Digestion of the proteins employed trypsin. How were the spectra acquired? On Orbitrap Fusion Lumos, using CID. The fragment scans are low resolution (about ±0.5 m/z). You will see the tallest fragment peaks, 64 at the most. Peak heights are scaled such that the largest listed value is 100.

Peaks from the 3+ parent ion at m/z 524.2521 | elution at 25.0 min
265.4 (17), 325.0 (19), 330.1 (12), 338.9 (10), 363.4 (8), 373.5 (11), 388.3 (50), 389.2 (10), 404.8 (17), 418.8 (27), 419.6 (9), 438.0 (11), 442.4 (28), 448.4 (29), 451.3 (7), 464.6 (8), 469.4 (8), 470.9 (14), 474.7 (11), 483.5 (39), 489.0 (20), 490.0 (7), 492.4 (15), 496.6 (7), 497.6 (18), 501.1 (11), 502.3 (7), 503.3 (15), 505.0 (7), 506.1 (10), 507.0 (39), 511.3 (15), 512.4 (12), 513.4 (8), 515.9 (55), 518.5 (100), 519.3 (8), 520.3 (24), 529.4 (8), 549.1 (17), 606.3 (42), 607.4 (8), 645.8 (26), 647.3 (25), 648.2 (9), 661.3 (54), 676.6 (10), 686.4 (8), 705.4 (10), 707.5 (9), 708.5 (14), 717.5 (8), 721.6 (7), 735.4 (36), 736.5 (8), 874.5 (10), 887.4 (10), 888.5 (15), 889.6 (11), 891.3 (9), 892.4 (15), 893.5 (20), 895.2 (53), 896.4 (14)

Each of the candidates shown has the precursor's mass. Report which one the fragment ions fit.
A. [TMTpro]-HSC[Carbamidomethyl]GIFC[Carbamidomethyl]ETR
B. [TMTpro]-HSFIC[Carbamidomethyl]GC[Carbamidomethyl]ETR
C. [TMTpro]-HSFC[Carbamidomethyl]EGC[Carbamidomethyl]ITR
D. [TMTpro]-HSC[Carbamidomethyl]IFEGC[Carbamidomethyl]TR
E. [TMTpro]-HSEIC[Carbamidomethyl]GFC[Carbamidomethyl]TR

Answer: C ([TMTpro]-HSFC[Carbamidomethyl]EGC[Carbamidomethyl]ITR).

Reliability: secure
Annotation:
- 265.4: b2++
- 338.9: b3++
- 418.8: b4++
- 442.4: b1+
- 448.4: y7++
- 483.5: b5++
- 511.3: b2-H2O+
- 518.5: precursor-H2O+++
- 529.4: b2+
- 606.3: y5+
- 607.4: y5+ isotope
- 676.6: b3+
- 735.4: y6+
- 736.5: y6+ isotope
- 895.2: y7+